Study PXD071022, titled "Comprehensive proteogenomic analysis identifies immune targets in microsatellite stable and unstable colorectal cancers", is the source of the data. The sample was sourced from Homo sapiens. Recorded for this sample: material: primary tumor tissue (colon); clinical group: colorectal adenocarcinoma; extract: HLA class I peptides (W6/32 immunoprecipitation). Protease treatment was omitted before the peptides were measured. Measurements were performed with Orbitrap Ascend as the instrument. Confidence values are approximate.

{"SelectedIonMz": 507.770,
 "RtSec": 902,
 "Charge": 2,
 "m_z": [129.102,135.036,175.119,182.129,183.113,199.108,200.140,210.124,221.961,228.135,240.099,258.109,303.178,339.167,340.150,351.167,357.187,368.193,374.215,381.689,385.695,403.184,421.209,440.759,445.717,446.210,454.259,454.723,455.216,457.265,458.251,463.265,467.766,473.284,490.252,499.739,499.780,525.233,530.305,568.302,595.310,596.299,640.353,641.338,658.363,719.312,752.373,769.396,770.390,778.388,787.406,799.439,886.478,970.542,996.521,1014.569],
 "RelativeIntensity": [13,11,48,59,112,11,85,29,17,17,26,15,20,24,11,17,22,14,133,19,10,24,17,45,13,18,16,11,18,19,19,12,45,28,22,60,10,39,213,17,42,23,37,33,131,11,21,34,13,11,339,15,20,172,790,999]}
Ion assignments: {"y1": 175.119, "a2": 200.140, "b2-H2O": 210.124, "b2": 228.135, "y2": 303.178, "b3-H2O": 339.167, "b3-NH3": 340.150, "y3-NH3": 357.187, "y3": 374.215, "y7-NH3++": 385.695, "y4": 473.284, "b5-NH3": 525.233, "y5": 530.305, "y6-NH3": 641.338, "y6": 658.363, "y7-H2O": 769.396, "y7": 787.406, "y8": 886.478}
Call: QVEQGVAQR - 99%
Theoretical neutral mass: 1013.5254 Da
Backbone bonds with an ion: 8 of 8
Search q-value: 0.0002
Protein match: 3'-5' exoribonuclease HELZ2 (HELZ2, Q9BYK8)
Taxon: Homo sapiens
Neutral mass: 1013.525 Da
Order taken from the database: none